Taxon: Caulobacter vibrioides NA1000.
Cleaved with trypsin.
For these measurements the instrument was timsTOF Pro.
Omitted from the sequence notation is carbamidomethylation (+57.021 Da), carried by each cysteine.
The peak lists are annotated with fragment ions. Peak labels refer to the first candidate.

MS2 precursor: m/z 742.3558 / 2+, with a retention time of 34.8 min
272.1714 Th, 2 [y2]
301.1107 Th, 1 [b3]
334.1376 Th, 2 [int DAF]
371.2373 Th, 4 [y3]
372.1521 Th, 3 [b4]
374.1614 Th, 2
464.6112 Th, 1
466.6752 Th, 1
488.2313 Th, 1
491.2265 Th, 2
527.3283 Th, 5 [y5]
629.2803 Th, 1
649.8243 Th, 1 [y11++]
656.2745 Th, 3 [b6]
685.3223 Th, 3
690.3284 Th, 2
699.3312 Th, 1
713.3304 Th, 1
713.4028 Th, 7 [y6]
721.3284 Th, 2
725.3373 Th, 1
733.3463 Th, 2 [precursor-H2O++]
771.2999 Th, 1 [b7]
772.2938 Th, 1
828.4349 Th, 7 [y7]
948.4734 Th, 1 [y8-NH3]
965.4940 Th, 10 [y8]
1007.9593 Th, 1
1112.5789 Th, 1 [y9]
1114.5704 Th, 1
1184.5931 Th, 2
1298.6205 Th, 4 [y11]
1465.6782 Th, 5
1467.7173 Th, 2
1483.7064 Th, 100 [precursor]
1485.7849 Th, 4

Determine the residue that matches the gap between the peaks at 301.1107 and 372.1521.
Gap 71.0414: alanine (A), residue mass 71.0371.

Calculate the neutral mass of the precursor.
1482.697 Da, found by subtracting 1.00728 from the m/z and multiplying the difference by 2.

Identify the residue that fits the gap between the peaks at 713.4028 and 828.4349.
Taking the difference yields 115.0321, in agreement with aspartate (D), residue mass 115.0269.

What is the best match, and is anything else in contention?
NADAFHDWGVVPR, 99%

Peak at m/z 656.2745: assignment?
m/z: 656.2745 | Ion: b6 | Description: the first 6 residues (NADAFH), charge 1+

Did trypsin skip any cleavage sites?
The peptide contains none.

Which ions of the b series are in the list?
b3, b4, b6 and b7.